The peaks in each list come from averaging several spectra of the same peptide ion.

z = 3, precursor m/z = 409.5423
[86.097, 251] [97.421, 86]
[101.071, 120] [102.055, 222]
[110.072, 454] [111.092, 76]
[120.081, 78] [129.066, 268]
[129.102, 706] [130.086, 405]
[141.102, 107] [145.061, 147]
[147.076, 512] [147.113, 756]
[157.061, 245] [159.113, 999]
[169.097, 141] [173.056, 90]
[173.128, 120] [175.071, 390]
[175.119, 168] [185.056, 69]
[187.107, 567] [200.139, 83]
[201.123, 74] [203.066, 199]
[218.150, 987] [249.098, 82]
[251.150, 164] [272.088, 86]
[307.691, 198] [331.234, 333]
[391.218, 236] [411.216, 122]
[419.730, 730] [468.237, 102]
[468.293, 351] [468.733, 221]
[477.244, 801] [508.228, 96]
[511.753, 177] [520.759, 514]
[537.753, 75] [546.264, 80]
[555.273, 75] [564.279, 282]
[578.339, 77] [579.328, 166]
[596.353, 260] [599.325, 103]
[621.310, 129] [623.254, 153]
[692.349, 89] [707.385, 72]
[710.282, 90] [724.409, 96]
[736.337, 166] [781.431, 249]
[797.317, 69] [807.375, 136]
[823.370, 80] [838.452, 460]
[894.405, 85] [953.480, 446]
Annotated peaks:
ion	m/z
y1	147.11
y2	218.15
y3	331.23
y4	468.29
y5	596.35
y6	724.41
y7	781.43
y7^2	391.22
y8	838.45
y8^2	419.73
y9	953.48
y9^2	477.24
y10^2	520.76
y11^2	564.28
b2	187.11
y1-H2O	129.10
y1-NH3	130.09
y2-H2O	200.14
y2-NH3	201.12
y5-NH3	579.33
y6-NH3	707.39
y8-NH3^2	411.22
y9-NH3^2	468.73
y10-H2O^2	511.75
y11-H2O^2	555.27
b2-H2O	169.10
a2	159.11
int N(deam)G-CO	145.06
int SS-CO	147.08
int SS-H2O	157.06
int N(deam)G	173.06
int SS	175.07
int SN(deam)-H2O	185.06
int SN(deam)	203.07
int HI	251.15
L/I immonium	86.10
Q immonium	101.07
H immonium	110.07
Likeliest peptide: VSSN(deam)GGQQHIAK
Est. probability: 99%
Not ruled out: n/a
PTMs: deamidation on N4
Molecular formula: C50H83N17O19
Matched intensity: 81%
Residues whose order the peaks leave open: none

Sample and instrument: The sample is from Escherichia coli. Acquired with HCD fragmentation.